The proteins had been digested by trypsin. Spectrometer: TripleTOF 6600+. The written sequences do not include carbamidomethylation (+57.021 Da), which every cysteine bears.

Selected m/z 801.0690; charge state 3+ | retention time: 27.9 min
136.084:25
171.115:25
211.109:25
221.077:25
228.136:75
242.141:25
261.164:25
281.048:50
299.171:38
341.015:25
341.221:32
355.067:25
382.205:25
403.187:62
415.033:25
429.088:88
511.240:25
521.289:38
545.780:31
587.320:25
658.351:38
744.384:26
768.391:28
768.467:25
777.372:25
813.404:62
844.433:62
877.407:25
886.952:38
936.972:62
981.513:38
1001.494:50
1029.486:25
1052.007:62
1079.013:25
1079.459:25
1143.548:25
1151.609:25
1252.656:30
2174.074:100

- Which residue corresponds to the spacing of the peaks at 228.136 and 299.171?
  The match is alanine (A): gap 71.035, residue mass 71.037.

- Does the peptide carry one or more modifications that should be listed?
  No, none.

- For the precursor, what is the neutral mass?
  (m/z − 1.00728) × 3 = 2400.185 Da.

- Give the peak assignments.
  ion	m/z
y5	587.320
y6 +A	658.351
y7 +W	844.433
y8 +H	981.513
y10 +GL	1151.609
y11 +T	1252.656
y17^2	936.972
y18^2 +E	1001.494
y19^2 +T	1052.007
y20 +A	2174.074
b2 +VQ	228.136
b3 +A	299.171
b7	777.372
y20-NH3^2	1079.013
b2-NH3	211.109
b4-H2O	382.205
GI internal	171.115

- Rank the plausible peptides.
  1. VQATETFSDGITGLHWAAINNR	0.99